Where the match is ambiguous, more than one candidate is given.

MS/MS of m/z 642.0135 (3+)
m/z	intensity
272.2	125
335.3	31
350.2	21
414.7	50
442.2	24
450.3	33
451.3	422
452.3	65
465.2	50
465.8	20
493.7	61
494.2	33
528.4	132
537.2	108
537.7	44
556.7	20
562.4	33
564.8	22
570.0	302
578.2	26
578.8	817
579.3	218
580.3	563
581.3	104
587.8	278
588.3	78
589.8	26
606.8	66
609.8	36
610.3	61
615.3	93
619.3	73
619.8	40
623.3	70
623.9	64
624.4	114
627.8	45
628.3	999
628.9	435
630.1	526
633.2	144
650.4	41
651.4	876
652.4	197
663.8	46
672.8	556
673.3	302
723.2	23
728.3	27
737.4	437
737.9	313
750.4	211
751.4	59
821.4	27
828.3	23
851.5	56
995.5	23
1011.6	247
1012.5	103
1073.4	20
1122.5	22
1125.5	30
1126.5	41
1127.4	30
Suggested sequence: (+304.21)-HQEETGSTVAEK(+304.21) (99%)
Matched intensity: 61% | Source protein: Glutamate synthase [NADPH] large chain (KY5_2001c, A0A291Q5M9) | Neutral mass: 1923.019 Da | Order not shown by the fragments: Q2-E3
Fragment annotation: [(451.3, "y1 +K(+304.21)"), (580.3, "y2 +E"), (651.4, "y3 +A"), (750.4, "y4 +V"), (851.5, "y5 +T"), (995.5, "y7 +GS"), (442.2, "b1 +(+304.21)-H"), (350.2, "b3 2+ +QE"), (828.3, "b4 +E"), (414.7, "b4 2+"), (465.2, "b5 2+ +T"), (493.7, "b6 2+ +G"), (1073.4, "b7 +S"), (537.2, "b7 2+"), (587.8, "b8 2+ +T"), (672.8, "b10 2+ +VA"), (737.4, "b11 2+ +E"), (562.4, "y2-H2O"), (528.4, "b7-H2O 2+"), (578.8, "b8-H2O 2+"), (628.3, "b9-H2O 2+"), (452.3, "y1 isotope"), (581.3, "y2 isotope"), (652.4, "y3 isotope"), (751.4, "y4 isotope")]

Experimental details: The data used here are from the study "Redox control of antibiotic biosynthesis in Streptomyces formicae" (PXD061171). The sample was obtained from Streptomyces formicae. Conditions of this sample: material: whole-cell biomass; medium: SFM agar; time: 5 days growth. Cleaved with trypsin. The mass spectrometer used was Orbitrap Eclipse, with CID as the fragmentation method. The fragment scans are low resolution (about ±0.5 m/z).